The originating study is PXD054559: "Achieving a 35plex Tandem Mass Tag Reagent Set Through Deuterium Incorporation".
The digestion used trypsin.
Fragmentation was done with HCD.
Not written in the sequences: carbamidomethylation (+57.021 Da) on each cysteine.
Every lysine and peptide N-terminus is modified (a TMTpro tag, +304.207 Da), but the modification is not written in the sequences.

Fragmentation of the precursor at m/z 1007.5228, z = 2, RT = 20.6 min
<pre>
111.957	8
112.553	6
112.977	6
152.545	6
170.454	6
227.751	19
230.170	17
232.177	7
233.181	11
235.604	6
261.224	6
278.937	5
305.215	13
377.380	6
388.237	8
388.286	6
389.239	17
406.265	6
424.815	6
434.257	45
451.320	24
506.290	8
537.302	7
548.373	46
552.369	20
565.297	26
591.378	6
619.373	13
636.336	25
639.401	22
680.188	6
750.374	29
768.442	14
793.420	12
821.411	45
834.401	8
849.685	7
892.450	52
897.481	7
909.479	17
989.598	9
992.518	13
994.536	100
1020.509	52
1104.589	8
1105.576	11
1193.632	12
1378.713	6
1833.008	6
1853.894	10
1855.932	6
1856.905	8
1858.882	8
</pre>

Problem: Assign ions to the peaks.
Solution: 451.320: y1, 552.369: y2, 639.401: y3, 768.442: y4, 897.481: y5, 994.536: y6, 1193.632: y8, 1378.713: y10, 434.257: b1, 565.297: b2, 636.336: b3, 750.374: b4, 821.411: b5, 892.450: b6, 1020.509: b7, 1104.589: y7-H2O, 1105.576: y7-NH3, 406.265: a1, 537.302: a2, 793.420: a5, 992.518: a7, 305.215: intact tag

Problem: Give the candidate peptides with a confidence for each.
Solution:
#1 EMANAAQPEESTK (0.99)